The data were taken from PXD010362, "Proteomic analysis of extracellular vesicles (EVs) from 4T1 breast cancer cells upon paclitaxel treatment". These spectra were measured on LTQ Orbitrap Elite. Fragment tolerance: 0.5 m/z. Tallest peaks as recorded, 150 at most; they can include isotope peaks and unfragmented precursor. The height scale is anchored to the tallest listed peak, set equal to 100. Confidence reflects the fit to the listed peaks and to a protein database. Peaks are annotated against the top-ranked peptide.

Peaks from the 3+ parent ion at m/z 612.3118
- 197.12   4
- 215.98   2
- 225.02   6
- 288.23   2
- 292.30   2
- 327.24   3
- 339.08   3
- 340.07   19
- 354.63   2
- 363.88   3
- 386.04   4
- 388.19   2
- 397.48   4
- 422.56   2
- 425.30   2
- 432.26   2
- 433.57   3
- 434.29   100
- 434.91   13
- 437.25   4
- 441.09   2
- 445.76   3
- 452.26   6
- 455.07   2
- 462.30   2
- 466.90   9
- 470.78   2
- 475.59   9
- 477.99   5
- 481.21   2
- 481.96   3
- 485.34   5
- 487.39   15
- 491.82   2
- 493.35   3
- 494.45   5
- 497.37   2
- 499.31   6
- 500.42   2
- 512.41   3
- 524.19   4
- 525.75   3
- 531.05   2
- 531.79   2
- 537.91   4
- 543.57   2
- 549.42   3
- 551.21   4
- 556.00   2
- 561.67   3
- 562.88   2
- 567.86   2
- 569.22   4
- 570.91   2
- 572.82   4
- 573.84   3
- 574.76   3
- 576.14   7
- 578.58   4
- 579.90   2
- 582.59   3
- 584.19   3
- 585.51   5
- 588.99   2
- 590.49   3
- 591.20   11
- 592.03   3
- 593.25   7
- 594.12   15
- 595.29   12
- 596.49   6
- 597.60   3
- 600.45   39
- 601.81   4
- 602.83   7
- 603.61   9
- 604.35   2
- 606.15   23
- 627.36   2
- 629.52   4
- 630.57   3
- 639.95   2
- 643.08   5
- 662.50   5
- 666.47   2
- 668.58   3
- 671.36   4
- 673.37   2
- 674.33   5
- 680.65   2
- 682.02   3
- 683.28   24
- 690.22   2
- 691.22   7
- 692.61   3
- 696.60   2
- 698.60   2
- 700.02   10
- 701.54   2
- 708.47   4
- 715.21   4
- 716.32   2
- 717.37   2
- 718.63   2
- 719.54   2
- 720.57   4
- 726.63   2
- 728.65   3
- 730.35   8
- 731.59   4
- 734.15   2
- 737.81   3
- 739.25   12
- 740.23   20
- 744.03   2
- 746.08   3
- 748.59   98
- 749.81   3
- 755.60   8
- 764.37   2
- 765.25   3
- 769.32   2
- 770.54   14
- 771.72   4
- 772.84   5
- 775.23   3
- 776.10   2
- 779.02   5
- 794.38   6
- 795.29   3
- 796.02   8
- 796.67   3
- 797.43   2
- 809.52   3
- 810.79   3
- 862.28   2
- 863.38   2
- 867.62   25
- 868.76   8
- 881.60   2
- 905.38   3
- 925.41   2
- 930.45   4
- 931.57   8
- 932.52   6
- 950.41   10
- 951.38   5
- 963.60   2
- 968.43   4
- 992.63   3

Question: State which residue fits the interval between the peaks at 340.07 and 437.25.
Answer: Between the peaks lies a gap of 97.18, matching proline (P), for which the residue mass is 97.05.

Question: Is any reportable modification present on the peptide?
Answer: Affirmative: ammonia loss on the N-terminus.

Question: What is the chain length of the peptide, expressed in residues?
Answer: A total of 19 residues.

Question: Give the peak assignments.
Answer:
770.54  y_8
867.62  y_9
434.29  y_9^2+
700.02  y_15^2+
748.59  y_16^2+
340.07  b_3
437.25  b_4
551.21  b_6
794.38  b_8
968.43  b_10
950.41  b_10-18
771.72  y_8 13C
795.29  b_8 13C
868.76  y_9 13C
951.38  b_10-18 13C

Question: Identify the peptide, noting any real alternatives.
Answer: (-17.03)-QLDPGGDQSSPPVTLAAAK, probability 0.99

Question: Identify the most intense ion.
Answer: It is y_9^2+ at m/z 434.29: the last 9 residues (PPVTLAAAK), charge 2+.

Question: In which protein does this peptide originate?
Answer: Integrin alpha-3 (Itga3, Q62470), residues 878 to 896.